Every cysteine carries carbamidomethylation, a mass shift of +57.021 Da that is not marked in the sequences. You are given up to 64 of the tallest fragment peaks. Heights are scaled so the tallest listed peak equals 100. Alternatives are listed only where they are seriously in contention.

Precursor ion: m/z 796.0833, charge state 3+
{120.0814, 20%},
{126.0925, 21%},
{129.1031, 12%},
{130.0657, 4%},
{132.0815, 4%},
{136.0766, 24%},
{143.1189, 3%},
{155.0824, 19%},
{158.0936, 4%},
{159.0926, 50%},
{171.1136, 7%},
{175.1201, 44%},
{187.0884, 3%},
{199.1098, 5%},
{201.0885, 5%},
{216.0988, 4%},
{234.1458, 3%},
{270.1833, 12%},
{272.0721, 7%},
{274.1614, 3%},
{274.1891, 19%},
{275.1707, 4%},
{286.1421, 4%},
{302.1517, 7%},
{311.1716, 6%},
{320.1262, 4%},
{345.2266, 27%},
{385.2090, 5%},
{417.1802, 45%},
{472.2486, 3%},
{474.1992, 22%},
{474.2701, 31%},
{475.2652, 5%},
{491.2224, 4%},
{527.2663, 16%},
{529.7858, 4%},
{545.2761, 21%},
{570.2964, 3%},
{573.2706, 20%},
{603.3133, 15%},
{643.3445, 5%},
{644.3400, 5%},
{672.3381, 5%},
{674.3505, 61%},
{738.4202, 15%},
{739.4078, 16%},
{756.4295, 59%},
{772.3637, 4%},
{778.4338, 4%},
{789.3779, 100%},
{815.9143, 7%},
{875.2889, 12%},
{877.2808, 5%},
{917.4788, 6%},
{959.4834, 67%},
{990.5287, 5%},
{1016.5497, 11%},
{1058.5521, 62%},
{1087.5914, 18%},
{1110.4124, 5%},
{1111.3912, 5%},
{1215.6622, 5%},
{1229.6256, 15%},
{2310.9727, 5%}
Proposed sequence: KAEVNTIPGFDGVVK(+42.01)DAEEAVR (prob. 0.99)
PTMs: acetylation on K15
Error: +4.4 ppm
Matched intensity: 74%
Protein's organism: Homo sapiens
Stretches of unproven order: K1-T6, P8-G12
Labelled peaks: 120.0814 = imm F | 126.0925 = imm K(ac)-NH3 | 143.1189 = imm K(ac) | 155.0824 = internal-PG | 158.0936 = y1-NH3 | 171.1136 = internal-AV | 175.1201 = y1 | 201.0885 = internal-AE | 216.0988 = internal-NT | 270.1833 = internal-VK(+42.01) | 274.1891 = y2 | 286.1421 = internal-K(+42.01)D | 302.1517 = internal-PGF | 311.1716 = b3-H2O | 320.1262 = internal-GFD | 345.2266 = y3 | 385.2090 = internal-VK(+42.01)D | 417.1802 = internal-PGFD | 474.1992 = internal-PGFDG | 474.2701 = y4 | 529.7858 = y9²⁺ | 573.2706 = internal-PGFDGV | 603.3133 = y5 | 643.3445 = b6 | 674.3505 = y6 | 738.4202 = b7-H2O | 739.4078 = b7-NH3 | 756.4295 = b7 | 789.3779 = y7 | 815.9143 = y15²⁺ | 959.4834 = y8 | 1058.5521 = y9 | 1229.6256 = b12

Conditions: The sample was obtained from Homo sapiens. The proteins underwent trypsin digestion. Fragmentation technique: HCD.